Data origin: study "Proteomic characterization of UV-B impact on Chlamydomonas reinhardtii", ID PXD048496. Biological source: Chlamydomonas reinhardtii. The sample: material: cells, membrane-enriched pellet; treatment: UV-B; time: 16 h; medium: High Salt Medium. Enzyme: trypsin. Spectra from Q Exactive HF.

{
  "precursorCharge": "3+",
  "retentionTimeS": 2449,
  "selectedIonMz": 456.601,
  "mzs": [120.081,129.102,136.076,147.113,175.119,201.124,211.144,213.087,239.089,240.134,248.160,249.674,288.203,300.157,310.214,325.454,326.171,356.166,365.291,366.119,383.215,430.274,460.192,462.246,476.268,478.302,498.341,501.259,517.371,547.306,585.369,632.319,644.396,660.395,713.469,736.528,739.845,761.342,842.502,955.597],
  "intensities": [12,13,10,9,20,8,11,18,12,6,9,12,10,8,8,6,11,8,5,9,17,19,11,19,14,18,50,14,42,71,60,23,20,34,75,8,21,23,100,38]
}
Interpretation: SIPDLEKSPLLR [99%]
Molecular formula: C61H106N16O19 | Theoretical neutral mass: 1366.7820 Da | Explained intensity: 51% | From protein: Sugar phosphate transporter domain-containing protein (CHLRE_03g162000v5, A8IFX8) | Protein positions: 323-334 | Species: Chlamydomonas reinhardtii | Neutral mass: 1366.781 Da | Order not fixed by the main ion series: S1-I2, P3-D4, P9-L10
Ion assignments:
175.119 y1
288.203 y2
498.341 y4
249.674 y4++
585.369 y5
713.469 y6
842.502 y7
955.597 y8
478.302 y8++
201.124 b2
383.215 b7-H2O++
211.144 internal-IP
213.087 internal-PD
326.171 internal-IPD